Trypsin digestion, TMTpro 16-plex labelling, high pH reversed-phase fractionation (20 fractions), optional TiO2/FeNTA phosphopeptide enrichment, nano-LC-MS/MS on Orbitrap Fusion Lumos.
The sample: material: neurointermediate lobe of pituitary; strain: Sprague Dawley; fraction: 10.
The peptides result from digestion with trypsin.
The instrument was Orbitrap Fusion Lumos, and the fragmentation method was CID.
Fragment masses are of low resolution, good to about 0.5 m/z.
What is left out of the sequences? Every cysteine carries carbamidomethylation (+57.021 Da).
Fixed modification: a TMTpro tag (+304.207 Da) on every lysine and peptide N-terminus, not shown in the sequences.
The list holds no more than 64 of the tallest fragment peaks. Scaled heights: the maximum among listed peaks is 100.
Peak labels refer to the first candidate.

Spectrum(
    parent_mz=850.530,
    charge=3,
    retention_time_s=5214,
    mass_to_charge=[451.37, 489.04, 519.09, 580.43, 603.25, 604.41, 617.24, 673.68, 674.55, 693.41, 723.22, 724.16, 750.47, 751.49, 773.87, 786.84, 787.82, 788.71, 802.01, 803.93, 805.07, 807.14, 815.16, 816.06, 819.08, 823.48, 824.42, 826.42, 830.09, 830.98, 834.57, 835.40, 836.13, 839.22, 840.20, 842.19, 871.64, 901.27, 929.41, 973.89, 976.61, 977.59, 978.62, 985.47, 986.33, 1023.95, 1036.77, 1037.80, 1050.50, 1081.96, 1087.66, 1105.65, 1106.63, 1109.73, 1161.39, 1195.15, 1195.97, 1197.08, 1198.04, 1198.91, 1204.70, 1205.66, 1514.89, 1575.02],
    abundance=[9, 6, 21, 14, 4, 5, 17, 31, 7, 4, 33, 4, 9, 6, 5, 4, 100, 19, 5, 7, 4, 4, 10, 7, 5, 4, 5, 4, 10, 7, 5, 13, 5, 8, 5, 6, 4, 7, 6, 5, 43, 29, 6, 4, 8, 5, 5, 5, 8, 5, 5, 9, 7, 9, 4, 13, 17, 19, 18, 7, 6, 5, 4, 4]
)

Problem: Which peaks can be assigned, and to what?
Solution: 451.37 = y(1) +K; 580.43 = y(2) +E; 693.41 = y(3) +I; 750.47 = y(4) +G; 976.61 = y(6) +PE; 1105.65 = y(7) +E; 1204.70 = y(8) +V; 604.41 = b(3) +TVV; 1036.77 = b(4) +K; 519.09 = b(4)^2; 617.24 = b(6)^2 +PV; 673.68 = b(7)^2 +I; 723.22 = b(8)^2 +V; 787.82 = b(9)^2 +E; 836.13 = b(10)^2 +P; 1087.66 = y(7)-H2O; 977.59 = y(6) 13C; 1106.63 = y(7) 13C; 1205.66 = y(8) 13C

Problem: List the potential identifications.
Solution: TVVKPVIVEPEGIEK
Estimated probability: 99%